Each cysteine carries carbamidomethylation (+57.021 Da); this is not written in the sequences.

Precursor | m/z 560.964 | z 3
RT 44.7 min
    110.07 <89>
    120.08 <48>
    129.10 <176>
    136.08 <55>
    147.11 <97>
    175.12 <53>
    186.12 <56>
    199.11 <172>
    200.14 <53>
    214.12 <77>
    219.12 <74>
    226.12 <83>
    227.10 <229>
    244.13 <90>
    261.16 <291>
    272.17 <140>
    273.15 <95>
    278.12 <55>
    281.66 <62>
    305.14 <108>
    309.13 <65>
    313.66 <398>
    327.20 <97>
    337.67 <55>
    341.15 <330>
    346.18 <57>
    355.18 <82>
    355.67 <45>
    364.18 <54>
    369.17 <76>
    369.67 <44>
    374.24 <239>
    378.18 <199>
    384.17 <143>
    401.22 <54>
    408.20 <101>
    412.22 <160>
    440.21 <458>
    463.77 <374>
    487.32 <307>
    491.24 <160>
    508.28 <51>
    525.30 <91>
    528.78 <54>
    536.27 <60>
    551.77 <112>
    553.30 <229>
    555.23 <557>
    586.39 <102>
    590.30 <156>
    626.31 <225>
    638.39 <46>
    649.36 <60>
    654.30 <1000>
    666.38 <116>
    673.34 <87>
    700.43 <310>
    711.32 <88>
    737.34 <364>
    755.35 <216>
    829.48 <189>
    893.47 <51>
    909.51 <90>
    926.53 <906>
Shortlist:
- M(ox)VHGNVTPENVILNK [0.99]
Mods: oxidation on M1
Elemental formula: C72H121N21O23S
Theoretical neutral mass: 1679.8665 Da
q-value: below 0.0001
Taxon: Mus musculus
Neutral mass: 1679.870 Da
Annotated peaks: imm(H) (110.07), y1-H2O (129.10), y1 (147.11), int. NV-CO (186.12), int. TP (199.11), int. NV (214.12), a2 (219.12), int. PE (227.10), y2-NH3 (244.13), y2 (261.16), b5 2+ (278.12), int. HGN (309.13), int. NVI (327.20), int. PEN (341.15), b7-H2O 2+ (369.17), b7-NH3 2+ (369.67), y3 (374.24), b7 2+ (378.18), b3 (384.17), int. VHGN (408.20), int. NVTP (412.22), int. PENV (440.21), y8 2+ (463.77), y4 (487.32), b5-CH4SO (491.24), int. PENVI (553.30), b5 (555.23), y5 (586.39), b6-CH4SO (590.30), a6 (626.31), y12 2+ (649.36), b6 (654.30), int. PENVIL (666.38), y6 (700.43), b7-H2O (737.34), b7 (755.35), y7 (829.48), y8-NH3 (909.51), y8 (926.53)

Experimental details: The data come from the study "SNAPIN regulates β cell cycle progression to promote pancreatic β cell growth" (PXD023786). Sample from Mus musculus. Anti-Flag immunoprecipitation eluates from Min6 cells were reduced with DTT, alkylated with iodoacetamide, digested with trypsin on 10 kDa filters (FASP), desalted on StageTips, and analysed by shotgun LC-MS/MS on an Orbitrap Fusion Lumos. Sample conditions: strain: Min6; material: pancreatic beta cell line cells; treatment: anti-Flag pull-down; extract: Flag immunoprecipitation eluate. Proteins were digested with trypsin. Which instrument and fragmentation? Orbitrap Fusion Lumos and HCD.